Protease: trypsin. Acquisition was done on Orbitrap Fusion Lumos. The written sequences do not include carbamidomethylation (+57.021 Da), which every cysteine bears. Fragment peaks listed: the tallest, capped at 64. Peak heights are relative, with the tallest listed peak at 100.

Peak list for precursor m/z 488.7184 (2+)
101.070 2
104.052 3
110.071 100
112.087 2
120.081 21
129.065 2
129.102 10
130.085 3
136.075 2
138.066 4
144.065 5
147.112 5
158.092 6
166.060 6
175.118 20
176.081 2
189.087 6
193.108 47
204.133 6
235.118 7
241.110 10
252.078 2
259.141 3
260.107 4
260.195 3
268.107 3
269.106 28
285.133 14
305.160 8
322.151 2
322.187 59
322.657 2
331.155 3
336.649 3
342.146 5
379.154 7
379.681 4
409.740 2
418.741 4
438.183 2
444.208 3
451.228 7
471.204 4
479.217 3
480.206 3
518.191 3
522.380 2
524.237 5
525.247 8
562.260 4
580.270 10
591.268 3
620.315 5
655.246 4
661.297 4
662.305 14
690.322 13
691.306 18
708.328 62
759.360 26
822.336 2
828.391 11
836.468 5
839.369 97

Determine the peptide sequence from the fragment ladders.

Precursor m/z 488.7184 at 2+ works out to 975.422 Da neutral mass.

Here is the y series, read from the C-terminus and starting from water plus a proton (19.018):
y1 175.118: +156.100 = R
y2 322.187: +147.069 = F
y3 451.228: +129.041 = E
y4 580.270: +129.042 = E
y5 708.328: +128.058 = Q
y6 839.369: +131.041 = M
From: last y ion; to: whole peptide (MH+); difference: 137.06 = H

From a start of one proton (1.007), the b ions read from the N-terminal end:
b2 269.106: +268.099 = a gap that could be H + M
b 655.246: +386.140 = a stretch that the mass alone does not identify
From: last b ion; to: whole peptide (MH+ - H2O); difference: 303.17 = a gap that could be F + R

HMQEEFR matches; calculated mass 975.423 Da.

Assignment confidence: 99%
Assigned peaks: 101.070 -> immonium Q | 104.052 -> immonium M | 110.071 -> immonium H | 112.087 -> immonium R-NH3 | 120.081 -> immonium F | 158.092 -> y1-NH3 | 175.118 -> y1 | 241.110 -> a2 | 260.107 -> internal MQ | 269.106 -> b2 | 305.160 -> y2-NH3 | 322.187 -> y2 | 379.154 -> b3-H2O | 451.228 -> y3 | 480.206 -> precursor-NH3 2+ | 518.191 -> internal MQEE | 562.260 -> y4-H2O | 580.270 -> y4 | 655.246 -> b5 | 690.322 -> y5-H2O | 691.306 -> y5-NH3 | 708.328 -> y5 | 822.336 -> y6-NH3 | 839.369 -> y6